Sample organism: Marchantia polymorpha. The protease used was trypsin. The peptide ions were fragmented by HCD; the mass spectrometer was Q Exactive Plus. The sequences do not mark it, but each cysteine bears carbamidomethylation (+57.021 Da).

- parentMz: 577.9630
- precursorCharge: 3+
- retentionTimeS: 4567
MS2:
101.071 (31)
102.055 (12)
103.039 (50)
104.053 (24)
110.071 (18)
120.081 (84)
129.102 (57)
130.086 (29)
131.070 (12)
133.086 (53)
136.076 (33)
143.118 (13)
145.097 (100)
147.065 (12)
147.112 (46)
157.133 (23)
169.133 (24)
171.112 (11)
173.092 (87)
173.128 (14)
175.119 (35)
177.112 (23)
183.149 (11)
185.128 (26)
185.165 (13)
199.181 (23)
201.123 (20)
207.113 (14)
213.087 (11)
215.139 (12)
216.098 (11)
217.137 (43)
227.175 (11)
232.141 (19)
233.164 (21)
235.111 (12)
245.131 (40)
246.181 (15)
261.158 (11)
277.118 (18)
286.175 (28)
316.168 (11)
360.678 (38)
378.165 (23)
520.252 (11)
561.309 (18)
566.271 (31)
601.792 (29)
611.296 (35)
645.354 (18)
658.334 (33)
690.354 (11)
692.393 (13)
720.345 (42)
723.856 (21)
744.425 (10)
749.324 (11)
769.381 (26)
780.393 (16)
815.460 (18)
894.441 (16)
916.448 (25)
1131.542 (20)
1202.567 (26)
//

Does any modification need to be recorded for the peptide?
No.

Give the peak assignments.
{"imm Q": 101.07, "imm M": 104.05, "imm H": 110.07, "imm F": 120.08, "y1-H2O": 129.10, "y1-NH3": 130.09, "a2": 145.10, "y1": 147.11, "int AL-CO": 157.13, "b2": 173.09, "y3++": 173.13, "int AL": 185.13, "int SQ": 216.10, "int LM-CO": 217.14, "int LM": 245.13, "y2": 246.18, "b3": 286.18, "int ALM": 316.17, "y10++": 566.27, "y11++": 601.79, "y12++": 658.33, "y13++": 723.86, "y7": 769.38, "y14++": 780.39, "y8": 916.45, "y10": 1131.54, "y11": 1202.57}

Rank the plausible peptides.
  TALMLASQFGHDDVVK	high